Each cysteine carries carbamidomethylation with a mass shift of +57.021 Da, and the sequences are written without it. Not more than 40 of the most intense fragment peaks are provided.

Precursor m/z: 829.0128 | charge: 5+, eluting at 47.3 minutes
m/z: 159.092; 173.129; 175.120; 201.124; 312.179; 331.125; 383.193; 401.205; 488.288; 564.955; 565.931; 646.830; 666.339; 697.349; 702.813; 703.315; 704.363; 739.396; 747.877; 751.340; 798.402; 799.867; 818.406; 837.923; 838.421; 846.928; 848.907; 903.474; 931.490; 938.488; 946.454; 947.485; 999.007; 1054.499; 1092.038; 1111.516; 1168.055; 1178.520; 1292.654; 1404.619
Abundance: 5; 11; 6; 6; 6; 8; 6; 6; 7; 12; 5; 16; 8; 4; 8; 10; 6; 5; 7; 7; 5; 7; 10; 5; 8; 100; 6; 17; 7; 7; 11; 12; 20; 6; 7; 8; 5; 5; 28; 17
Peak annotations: 175.120 [y1], 312.179 [y2], 739.396 [y5], 1292.654 [y10], 646.830 [y10++], 697.349 [y11++], 747.877 [y12++], 798.402 [y13++], 846.928 [y14++], 564.955 [y14+++], 903.474 [y15++], 201.124 [b2], 1178.520 [b12], 1404.619 [b14], 702.813 [b14++], 751.340 [b15++], 799.867 [b16++], 946.454 [b19++], 1054.499 [b21++], 1111.516 [b22++], 1168.055 [b23++], 837.923 [y14-H2O++], 838.421 [y14-NH3++], 173.129 [a2], 331.125 [internal-TDN], 401.205 [internal-PTTT], 488.288 [internal-PPPPV], 703.315 [internal-PNHQPE], 159.092 [Imm-W]
Sequence: SLGEGNGSPNHQPEPPPPVTDNLLPTTTPQEAQQWLHR picked at isotope +1
P(correct): 90%
Mods: none | Formula: C180H275N53O60 | Bond coverage: 17 of 37 | From protein: Alpha-globin transcription factor CP2 (TFCP2, Q12800) | Protein positions: 302-339 | Species: Homo sapiens | Neutral mass: 4140.028 Da (M+1 peak) | Residues whose order the peaks leave open: S1-L2, G3-Q12, P13-E14, P17-V19, T20-D21, P29-Q33, Q34-L36

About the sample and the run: organism=Homo sapiens. How were the ions fragmented? By HCD.